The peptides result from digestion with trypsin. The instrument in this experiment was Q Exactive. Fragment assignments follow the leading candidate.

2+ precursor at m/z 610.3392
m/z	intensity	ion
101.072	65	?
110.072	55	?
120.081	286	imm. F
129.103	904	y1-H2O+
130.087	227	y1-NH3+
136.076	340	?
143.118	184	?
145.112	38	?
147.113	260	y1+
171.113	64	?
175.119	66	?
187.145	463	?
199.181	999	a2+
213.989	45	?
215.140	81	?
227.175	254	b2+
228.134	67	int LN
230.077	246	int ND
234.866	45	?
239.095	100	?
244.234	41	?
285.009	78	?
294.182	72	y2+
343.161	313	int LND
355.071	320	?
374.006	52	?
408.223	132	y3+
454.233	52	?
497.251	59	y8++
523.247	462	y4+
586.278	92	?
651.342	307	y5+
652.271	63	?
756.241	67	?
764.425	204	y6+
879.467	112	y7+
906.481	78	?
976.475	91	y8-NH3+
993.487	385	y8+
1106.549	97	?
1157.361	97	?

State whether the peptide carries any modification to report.
The answer is no.

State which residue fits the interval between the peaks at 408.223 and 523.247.
Between the peaks lies a gap of 115.024, matching aspartate (D), for which the residue mass is 115.027.

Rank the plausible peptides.
LLNDLKDNFK
Chance of being right: 99%